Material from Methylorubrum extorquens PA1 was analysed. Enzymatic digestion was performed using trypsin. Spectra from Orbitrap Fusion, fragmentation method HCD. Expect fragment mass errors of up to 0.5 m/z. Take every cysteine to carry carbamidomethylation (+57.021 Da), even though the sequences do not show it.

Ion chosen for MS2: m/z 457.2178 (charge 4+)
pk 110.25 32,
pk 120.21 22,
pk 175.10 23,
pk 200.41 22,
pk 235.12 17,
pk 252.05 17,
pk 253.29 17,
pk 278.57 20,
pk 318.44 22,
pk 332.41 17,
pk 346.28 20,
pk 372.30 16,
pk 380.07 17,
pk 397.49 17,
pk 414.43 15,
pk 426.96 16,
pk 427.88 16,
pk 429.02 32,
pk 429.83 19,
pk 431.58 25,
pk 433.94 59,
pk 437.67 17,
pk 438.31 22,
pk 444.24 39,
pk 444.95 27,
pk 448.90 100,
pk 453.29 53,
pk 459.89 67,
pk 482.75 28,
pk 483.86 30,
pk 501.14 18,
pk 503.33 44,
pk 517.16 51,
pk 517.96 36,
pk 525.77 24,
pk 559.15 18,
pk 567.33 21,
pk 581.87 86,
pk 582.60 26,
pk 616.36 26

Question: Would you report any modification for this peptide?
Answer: No reportable modification.

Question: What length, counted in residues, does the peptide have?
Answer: The peptide is 16 residues long.

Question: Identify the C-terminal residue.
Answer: Arginine (R).

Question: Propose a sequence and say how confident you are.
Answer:
#1 NHGAFHEDCTVGIGRR, probability 99%

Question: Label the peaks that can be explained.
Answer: 581.87 y10^2 | 459.89 y8^2 | 433.94 y11^3 | 517.16 y9^2 | 110.25 H immonium | 525.77 y14^3 or b9-H2O^2 | 175.10 y1 | 120.21 F immonium | 397.49 b7^2 | 380.07 b4 | 252.05 b2 | 235.12 b2-NH3

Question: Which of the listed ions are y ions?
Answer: y1, y8, y9, y10 and y11.

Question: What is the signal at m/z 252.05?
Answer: The annotation at m/z 252.05 is b2, which stands for the first 2 residues (NH), charge 1+.

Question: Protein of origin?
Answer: NADPH-dependent 7-cyano-7-deazaguanine reductase (queF, A9W6G8), residues 87 to 102.